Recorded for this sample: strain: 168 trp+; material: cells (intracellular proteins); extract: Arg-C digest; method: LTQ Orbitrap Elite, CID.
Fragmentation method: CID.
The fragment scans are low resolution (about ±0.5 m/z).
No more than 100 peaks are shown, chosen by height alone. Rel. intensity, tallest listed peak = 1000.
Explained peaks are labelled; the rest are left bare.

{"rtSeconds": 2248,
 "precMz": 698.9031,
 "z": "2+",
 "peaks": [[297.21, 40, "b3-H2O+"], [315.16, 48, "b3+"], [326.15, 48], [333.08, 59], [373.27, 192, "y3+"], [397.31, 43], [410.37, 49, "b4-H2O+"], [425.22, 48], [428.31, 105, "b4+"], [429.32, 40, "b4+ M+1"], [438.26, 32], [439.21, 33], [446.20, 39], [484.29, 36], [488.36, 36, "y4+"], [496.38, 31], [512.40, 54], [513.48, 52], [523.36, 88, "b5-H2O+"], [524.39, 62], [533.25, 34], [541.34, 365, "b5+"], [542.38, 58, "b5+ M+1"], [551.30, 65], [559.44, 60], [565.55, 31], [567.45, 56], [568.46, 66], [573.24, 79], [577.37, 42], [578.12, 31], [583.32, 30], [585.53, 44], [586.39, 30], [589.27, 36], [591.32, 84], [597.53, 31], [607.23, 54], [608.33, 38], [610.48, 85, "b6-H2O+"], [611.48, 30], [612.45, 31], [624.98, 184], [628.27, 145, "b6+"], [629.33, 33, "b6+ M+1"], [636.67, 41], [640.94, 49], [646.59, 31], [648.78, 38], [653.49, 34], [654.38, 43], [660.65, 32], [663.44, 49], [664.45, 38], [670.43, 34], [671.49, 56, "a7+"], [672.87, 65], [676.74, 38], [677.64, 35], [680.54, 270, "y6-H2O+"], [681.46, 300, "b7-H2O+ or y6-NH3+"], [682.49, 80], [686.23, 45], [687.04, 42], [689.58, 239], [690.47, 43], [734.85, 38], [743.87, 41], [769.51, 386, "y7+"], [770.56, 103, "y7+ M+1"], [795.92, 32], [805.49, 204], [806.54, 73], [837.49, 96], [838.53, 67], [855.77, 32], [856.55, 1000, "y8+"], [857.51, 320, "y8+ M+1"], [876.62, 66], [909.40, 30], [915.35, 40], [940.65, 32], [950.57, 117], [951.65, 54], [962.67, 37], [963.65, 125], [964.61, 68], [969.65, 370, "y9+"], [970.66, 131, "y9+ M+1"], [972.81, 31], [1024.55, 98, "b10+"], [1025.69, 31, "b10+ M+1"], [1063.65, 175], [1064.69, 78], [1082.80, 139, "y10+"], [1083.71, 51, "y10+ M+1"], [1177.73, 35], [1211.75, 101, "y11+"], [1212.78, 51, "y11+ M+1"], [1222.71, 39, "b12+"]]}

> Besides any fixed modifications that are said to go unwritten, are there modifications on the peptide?
No, nothing to report.

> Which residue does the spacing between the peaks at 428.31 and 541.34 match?
The gap is 113.03, which matches leucine or isoleucine (L/I), residue mass 113.08.

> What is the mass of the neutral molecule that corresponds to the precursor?
First m/z − 1.00728, then × 2: 1395.792 Da.

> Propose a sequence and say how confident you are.
GKELLSAPLDVVR
Conf.: 0.90